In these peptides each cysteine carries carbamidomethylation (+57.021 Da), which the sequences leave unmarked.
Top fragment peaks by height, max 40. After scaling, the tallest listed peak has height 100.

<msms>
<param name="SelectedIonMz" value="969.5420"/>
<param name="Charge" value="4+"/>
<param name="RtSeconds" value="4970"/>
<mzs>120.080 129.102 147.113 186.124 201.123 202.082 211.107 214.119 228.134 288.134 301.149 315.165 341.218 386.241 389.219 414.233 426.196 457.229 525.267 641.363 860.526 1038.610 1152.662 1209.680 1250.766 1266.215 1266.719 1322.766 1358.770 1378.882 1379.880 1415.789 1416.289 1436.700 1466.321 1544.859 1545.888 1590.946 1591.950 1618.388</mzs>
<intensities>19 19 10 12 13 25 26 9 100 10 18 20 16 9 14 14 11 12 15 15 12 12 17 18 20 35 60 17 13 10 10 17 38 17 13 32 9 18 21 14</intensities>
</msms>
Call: VQLSNVFGTVDAILDVEIQDKPDKPTGPIVIEALLK
Reliability: 0.90
Theoretical neutral mass: 3874.1343 Da; Precursor error: +1.2 ppm; Matched intensity: 77%; Cleavages seen: 11 of 35; From protein: Titin (TTN, Q8WZ42); Organism: Homo sapiens; Measured neutral mass: 3874.139 Da
Ion assignments:
228.134  b2
1266.719  y23^2+ M+1
1416.289  y26^2+ M+1
1266.215  y23^2+
211.107  b2-NH3
202.082  internal SN
1591.950  y15 M+1
315.165  internal LSN
1250.766  y12
120.080  Imm-F
129.102  y1-H2O
1590.946  y15
1209.680  y22^2+
301.149  internal SNV
1415.789  y26^2+
1322.766  y24^2+
341.218  b3
525.267  b5-NH3
641.363  b6
414.233  internal LSNV
201.123  internal LS
457.229  internal LDVE
186.124  internal NV-CO
1379.880  y13 M+1
1378.882  y13
147.113  y1
214.119  internal NV

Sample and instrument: The sample analysed here came from Homo sapiens. Sample details: clinical group: histologically normal; time: fetal; material: heart; extract: basic reversed-phase peptide fractionation; method: basic reversed-phase fractionation, LTQ Orbitrap Elite; fraction: 16. The proteins underwent trypsin digestion. These are HCD spectra.